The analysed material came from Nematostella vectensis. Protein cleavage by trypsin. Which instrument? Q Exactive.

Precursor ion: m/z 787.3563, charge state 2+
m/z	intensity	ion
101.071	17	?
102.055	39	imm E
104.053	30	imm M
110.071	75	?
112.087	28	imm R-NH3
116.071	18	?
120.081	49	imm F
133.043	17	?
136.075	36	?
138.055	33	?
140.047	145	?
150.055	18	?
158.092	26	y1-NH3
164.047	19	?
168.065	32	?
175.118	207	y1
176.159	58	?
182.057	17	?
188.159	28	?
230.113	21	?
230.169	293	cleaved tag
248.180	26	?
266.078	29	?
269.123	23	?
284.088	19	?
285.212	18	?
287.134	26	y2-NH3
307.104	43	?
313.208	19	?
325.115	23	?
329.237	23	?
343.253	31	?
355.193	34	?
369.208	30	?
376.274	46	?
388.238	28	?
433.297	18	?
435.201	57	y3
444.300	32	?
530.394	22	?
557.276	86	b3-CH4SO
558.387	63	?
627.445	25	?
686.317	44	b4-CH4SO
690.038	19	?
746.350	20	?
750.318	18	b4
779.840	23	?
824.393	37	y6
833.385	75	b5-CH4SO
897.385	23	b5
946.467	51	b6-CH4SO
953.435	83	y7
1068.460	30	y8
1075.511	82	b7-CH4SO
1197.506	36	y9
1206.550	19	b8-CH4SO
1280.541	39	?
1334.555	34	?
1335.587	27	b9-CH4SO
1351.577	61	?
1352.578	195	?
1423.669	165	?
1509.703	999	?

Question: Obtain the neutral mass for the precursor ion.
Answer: Multiplying (m/z − 1.00728) by 2 gives a neutral mass of 1572.698 Da.

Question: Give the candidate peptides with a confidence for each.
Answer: [TMT6plex]-M[Oxidation]EDEFIEMER
Match confidence: 99%

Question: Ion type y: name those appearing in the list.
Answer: y1, y3, y6, y7, y8 and y9.

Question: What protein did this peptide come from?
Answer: Uncharacterized protein (NEMVEDRAFT_v1g160716, A7RMW0), residues 31 to 40.

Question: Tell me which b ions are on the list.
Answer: b4 and b5.